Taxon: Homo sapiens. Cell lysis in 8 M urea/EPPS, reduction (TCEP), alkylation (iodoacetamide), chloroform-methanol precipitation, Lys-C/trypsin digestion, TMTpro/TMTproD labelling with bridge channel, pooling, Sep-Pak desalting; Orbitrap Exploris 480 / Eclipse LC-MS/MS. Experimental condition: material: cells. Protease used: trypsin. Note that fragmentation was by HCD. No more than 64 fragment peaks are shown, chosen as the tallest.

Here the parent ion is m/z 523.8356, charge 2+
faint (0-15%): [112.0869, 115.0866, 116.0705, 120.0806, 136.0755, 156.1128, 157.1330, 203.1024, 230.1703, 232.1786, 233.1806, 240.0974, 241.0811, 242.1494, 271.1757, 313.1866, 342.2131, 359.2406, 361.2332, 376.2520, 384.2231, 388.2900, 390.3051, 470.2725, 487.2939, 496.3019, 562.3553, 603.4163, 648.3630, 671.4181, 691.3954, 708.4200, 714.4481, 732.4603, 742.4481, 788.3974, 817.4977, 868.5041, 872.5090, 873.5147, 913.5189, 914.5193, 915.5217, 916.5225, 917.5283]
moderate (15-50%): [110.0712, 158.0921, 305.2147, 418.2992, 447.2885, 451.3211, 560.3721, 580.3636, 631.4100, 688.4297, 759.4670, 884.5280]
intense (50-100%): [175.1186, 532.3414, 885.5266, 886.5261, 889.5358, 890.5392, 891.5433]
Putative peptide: [TMTpro]-AALQAIR - tentative; or [TMTpro]-AAIQALR - speculative; or [TMTpro]-AALQALR - speculative
I/L variants: identical fragment masses.
Assigned peaks for the first candidate: 175.1186 = y1 | 560.3721 = b3 | 688.4297 = b4 | 447.2885 = b2 | 305.2147 = intact tag | 759.4670 = b5 | 158.0921 = y1-NH3 | 376.2520 = b1 | 271.1757 = y2-NH3 | 313.1866 = int ALQ | 671.4181 = y6 | 112.0869 = Imm-R-NH3 | 342.2131 = y3-NH3 | 384.2231 = int ALQA | 470.2725 = y4-NH3 | 359.2406 = y3 | 487.2939 = y4